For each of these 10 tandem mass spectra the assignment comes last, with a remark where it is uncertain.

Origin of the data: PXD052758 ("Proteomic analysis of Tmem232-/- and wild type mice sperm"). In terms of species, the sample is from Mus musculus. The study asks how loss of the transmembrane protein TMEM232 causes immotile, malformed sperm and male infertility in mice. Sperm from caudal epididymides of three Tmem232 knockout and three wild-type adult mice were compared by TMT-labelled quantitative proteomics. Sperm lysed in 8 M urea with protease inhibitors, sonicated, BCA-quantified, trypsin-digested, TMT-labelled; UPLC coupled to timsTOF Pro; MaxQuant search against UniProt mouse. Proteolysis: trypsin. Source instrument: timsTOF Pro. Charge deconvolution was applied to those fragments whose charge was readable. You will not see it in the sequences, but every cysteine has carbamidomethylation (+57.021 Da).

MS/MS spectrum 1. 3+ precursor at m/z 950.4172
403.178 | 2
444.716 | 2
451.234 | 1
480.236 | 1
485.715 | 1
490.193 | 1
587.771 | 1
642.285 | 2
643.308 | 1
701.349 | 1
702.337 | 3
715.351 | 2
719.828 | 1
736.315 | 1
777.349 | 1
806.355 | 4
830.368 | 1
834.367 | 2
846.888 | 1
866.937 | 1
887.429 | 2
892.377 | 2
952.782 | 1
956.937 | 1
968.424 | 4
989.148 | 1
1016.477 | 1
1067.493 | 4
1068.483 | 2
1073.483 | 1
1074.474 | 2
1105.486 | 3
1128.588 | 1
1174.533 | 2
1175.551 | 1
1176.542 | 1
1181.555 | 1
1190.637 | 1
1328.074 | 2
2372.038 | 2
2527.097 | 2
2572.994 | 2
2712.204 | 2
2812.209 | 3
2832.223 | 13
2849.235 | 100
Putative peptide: HGQGVYYYVN[Deamidated]NDTYTGEWFNHQR (tentative, 50%); else HGQGVYYYVNN[Deamidated]DTYTGEWFNHQR (speculative, 35%); else HGQGVYYYVNNDTYTGEWFNHQR selected as M+1 (speculative, 5%)
Observed mass: 2848.230 Da
Peak labels for the first candidate: 403.18 (b7++) | 587.77 (y9++) | 701.35 (y5+) | 719.83 (y11++) | 777.35 (y12++) | 834.37 (y13++) | 887.43 (y6+) | 968.42 (b8+) | 1016.48 (y7+) | 1067.49 (b9+) | 1073.48 (y8+) | 1174.53 (y9+) | 1328.07 (y21++) | 2527.10 (y20+) | 2712.20 (y22+) | 2849.24 (precursor+)

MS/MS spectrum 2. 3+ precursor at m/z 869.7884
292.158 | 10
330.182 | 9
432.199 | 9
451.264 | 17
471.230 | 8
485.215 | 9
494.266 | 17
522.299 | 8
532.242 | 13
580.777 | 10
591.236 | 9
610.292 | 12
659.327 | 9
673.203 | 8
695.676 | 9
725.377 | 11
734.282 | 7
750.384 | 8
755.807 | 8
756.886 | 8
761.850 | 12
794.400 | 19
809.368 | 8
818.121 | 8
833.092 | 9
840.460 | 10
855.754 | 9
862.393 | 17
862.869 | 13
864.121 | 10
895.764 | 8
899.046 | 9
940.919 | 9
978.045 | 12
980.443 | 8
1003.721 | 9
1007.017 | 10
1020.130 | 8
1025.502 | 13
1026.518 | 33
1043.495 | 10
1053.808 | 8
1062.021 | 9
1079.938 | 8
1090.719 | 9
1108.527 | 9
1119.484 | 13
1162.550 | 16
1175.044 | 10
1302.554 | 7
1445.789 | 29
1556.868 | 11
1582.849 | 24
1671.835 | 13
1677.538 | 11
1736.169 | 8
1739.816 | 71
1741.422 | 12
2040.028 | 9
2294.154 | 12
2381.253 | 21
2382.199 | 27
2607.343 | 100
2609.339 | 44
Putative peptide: LLSHCLLVTLASHHPADFTPAVHA (good, 90%)
Modified residues: only the fixed ones
Elemental formula: C118H183N33O32S
Error: +0.2 ppm
Matched intensity: 35%
Observed mass: 2606.343 Da
Order not shown by the fragments: C5-V8, T9-H13, A16-F18, P20-V22, H23-A24
Peak labels: 451.26 (b4+) | 494.27 (y5+) | 532.24 (PADFT internal) | 794.40 (y22+++) | 840.46 (b15++) | 864.12 (precursor-NH3+++) | 1007.02 (b18++) | 1025.50 (y10+) | 1162.55 (y11+) | 1445.79 (b13+) | 1582.85 (b14+) | 1671.84 (y16+) | 2294.15 (y21+) | 2381.25 (b22+) | 2607.34 (precursor+)

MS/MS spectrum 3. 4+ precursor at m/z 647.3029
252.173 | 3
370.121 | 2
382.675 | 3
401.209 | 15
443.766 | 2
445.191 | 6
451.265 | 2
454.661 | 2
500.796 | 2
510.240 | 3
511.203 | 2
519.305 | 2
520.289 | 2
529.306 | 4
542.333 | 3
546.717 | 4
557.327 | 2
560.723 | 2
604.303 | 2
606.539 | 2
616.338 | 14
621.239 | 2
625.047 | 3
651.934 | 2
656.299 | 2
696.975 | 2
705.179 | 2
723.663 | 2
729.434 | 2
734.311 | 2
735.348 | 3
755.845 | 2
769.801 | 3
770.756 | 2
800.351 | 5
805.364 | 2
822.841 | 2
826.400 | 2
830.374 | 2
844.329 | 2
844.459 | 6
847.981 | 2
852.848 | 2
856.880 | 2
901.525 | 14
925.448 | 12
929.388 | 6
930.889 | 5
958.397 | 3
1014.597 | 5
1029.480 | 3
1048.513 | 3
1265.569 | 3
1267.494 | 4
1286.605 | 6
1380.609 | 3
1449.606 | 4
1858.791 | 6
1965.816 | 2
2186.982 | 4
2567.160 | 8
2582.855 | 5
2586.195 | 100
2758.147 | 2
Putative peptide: VASILHDDCAFLSAFGDLSKPER with a calcium ion in place of two protons (+37.947 Da) (unlocalised) (good, 90%)
Observed mass: 2585.182 Da
Peak labels: 401.21 (y3+) | 445.19 (b8++) | 451.27 (SILH internal) | 529.31 (y4+) | 560.72 (b10++) | 616.34 (y5+) | 729.43 (y6+) | 734.31 (b13++) | 844.46 (y7+) | 929.39 (b17++) | 1267.49 (b11+) | 1380.61 (b12+) | 1449.61 (b13-H2O+) | 1965.82 (y17+) | 2586.20 (precursor+)

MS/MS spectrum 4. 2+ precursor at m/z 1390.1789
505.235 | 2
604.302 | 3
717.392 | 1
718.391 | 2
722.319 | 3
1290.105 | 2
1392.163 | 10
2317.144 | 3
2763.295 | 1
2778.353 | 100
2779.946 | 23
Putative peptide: SITCPYPDAVCISQQVELIVDSQR selected as M+1 (tentative, 60%); else other (tentative, 40%)
Observed mass: 2778.343 Da (M+1 peak)
Peak labels: 505.24 (y4+) | 604.30 (y5+) | 717.39 (y6+) | 718.39 (y6+ isotope) | 722.32 (b6+) | 2317.14 (y20+) | 2778.35 (precursor+)

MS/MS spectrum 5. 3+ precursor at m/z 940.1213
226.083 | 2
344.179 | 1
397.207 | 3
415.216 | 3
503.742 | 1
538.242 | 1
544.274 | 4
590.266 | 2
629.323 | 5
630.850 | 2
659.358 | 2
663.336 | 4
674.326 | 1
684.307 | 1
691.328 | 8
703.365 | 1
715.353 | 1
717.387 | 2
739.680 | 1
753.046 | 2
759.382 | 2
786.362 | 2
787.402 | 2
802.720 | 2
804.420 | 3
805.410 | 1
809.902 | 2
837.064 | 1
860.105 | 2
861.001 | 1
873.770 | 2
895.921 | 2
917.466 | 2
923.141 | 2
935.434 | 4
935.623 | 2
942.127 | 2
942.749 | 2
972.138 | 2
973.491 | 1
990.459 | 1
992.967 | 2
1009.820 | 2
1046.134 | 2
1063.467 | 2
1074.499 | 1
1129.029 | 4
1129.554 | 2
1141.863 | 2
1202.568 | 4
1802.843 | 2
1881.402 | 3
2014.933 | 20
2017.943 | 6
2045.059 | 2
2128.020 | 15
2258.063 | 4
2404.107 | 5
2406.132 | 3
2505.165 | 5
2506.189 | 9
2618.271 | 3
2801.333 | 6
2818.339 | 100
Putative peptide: AELTFELPDNAKQCFHEEVEQGVK (good, 90%)
Modified residues: only the fixed ones
Elemental formula: C123H188N32O42S
Error: +5.0 ppm
Matched intensity: 67%
Observed mass: 2817.342 Da
Order not shown by the fragments: A1-E2, P8-D9, N10-H16, E17-K24
Peak labels: 344.18 (ELT internal) | 397.21 (b4-H2O+) | 415.22 (b4+) | 544.27 (b5-H2O+) | 663.34 (a6+) | 691.33 (b6+) | 804.42 (b7+) | 917.47 (y8+) | 1129.03 (y19++) | 1202.57 (y20++) | 1802.84 (y15+) | 2014.93 (y17+) | 2128.02 (y18+) | 2404.11 (y20+) | 2505.17 (y21+) | 2506.19 (y21+ isotope) | 2618.27 (y22+) | 2818.34 (precursor+)

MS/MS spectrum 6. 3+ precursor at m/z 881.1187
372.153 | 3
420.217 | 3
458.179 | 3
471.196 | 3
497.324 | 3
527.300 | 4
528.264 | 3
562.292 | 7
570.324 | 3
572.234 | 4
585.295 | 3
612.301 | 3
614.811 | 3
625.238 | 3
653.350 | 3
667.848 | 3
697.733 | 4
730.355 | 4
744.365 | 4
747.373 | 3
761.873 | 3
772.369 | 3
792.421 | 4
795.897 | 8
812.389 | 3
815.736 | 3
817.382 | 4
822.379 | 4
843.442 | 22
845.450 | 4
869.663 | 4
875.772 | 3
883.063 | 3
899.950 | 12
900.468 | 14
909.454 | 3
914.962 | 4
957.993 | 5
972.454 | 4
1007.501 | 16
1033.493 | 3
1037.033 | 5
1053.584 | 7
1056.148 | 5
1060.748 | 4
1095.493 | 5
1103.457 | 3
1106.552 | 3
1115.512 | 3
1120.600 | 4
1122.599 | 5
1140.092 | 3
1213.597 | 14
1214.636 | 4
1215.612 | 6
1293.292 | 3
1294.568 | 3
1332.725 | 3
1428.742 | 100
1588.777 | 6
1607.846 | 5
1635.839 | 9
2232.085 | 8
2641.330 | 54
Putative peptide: VKN[Deamidated]NLCLPICPPNIESMEILGTK (tentative, 45%); else VKNN[Deamidated]LCLPICPPNIESMEILGTK (tentative, 45%)
Observed mass: 2640.334 Da
Peak labels for the first candidate: 527.30 (b9++) | 570.32 (b5+) | 730.36 (b6+) | 843.44 (b7+) | 899.95 (y16++) | 1007.50 (y9+) | 1053.58 (b9+) | 1120.60 (y10+) | 1213.60 (b10+) | 1428.74 (y13+) | 1588.78 (y14+) | 2641.33 (precursor+)

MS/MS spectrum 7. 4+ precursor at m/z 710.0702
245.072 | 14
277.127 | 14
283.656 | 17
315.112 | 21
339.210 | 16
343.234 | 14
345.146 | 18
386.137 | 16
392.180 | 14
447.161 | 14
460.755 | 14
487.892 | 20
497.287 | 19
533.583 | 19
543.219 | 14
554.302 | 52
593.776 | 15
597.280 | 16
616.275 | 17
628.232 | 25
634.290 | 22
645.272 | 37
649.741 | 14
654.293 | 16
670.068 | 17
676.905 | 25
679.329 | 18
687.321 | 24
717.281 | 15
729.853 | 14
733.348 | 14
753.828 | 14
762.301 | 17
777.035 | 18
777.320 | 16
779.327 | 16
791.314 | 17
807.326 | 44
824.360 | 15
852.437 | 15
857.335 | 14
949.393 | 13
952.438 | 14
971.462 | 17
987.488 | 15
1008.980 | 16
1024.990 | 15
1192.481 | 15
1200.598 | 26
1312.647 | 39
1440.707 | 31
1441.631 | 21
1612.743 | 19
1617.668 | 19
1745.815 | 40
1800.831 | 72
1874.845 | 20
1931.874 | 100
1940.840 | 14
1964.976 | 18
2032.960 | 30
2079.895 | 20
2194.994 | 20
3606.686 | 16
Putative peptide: DEVNWYVMGMGNEIDLHTVHFHGH (good, 85%); else other (speculative, 15%)
Modified residues: none
Elemental formula: C126H177N35O37S2
Error: +1.1 ppm
Matched intensity: 24%
Observed mass: 2836.252 Da
Order not shown by the fragments: D1-Y6, G9-M10, G11-E13, I14-L16, H17-T18, H20-H24
Peak labels: 634.29 (y5+) | 733.35 (y6+) | 807.33 (b6+) | 971.46 (y8+) | 1312.65 (y11+) | 1612.74 (y14+) | 1800.83 (y16+) | 1931.87 (y17+)

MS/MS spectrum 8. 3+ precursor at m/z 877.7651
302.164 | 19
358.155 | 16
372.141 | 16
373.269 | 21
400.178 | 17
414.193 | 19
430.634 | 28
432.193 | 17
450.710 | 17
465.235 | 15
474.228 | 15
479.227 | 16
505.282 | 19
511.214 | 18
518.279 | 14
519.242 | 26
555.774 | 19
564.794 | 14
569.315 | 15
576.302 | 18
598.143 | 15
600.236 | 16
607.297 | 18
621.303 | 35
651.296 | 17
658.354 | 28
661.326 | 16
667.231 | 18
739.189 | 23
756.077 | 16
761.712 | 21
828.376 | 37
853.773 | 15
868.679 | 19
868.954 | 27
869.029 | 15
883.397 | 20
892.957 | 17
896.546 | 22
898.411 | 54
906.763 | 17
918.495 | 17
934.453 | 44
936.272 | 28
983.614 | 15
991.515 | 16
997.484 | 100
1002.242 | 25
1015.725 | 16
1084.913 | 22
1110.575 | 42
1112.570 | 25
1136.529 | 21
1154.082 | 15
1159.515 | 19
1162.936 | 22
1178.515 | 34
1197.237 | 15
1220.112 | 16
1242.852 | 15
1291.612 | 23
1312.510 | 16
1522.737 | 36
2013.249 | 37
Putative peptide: not identified
Observed mass: 2630.273 Da

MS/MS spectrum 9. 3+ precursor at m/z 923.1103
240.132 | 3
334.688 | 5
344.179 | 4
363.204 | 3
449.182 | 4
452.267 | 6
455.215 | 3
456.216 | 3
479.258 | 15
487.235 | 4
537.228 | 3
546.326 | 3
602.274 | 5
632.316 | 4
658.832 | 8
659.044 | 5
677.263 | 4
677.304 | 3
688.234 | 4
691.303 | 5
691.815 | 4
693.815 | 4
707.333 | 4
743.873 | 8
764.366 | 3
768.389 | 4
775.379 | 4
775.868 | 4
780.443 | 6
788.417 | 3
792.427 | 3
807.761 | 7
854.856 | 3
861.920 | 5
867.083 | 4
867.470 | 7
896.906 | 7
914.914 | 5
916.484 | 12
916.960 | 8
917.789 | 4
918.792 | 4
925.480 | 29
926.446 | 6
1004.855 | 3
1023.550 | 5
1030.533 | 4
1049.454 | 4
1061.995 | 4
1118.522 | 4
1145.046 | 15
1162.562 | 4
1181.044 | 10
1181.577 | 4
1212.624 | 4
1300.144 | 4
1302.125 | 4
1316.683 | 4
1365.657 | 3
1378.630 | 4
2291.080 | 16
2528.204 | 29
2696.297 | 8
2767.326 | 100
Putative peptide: SGSSSGTLWDPPSPGTHVTQRPSSWR (speculative, 35%); else other (fair, 65%)
Observed mass: 2766.309 Da
Peak labels: 632.32 (y5+) | 677.30 (b8+) | 788.42 (y6+) | 916.48 (y7+) | 926.45 (b19++) | 1181.58 (y21++) | 2767.33 (precursor+)

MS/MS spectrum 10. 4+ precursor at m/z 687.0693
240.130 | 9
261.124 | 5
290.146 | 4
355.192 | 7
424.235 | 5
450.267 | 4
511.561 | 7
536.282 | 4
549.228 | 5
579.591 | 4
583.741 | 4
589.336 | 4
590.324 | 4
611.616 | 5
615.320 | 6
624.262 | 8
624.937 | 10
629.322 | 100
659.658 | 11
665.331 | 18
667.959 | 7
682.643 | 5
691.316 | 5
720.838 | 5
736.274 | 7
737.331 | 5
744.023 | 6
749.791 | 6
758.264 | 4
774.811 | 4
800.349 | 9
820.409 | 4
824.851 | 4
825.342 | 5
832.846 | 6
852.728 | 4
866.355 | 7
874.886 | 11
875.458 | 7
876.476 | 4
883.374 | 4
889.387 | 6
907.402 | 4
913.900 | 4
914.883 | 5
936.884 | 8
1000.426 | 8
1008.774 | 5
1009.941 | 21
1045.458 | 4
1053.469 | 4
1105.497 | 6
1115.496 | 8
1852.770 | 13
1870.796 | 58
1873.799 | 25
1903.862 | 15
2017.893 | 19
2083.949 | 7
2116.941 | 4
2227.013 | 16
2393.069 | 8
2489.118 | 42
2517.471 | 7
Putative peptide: EKPYFPIPEDCTFIQNVPLEDR and a calcium ion in place of two protons (+37.947 Da), position not fixed by the fragments (tentative, 40%); else other (tentative, 60%)
Observed mass: 2744.248 Da
Peak labels: 240.13 (b2-H2O+) | 261.12 (PY internal) | 290.15 (y2+) | 355.19 (b3+) | 629.32 (y5+) | 665.33 (b5+) | 749.79 (b12-NH3++) | 875.46 (b7+) | 1000.43 (b16-H2O++) | 1105.50 (y18-H2O++) | 1852.77 (y15-H2O+) | 1870.80 (y15+) | 1903.86 (b15+) | 2017.89 (b16+) | 2116.94 (b17+)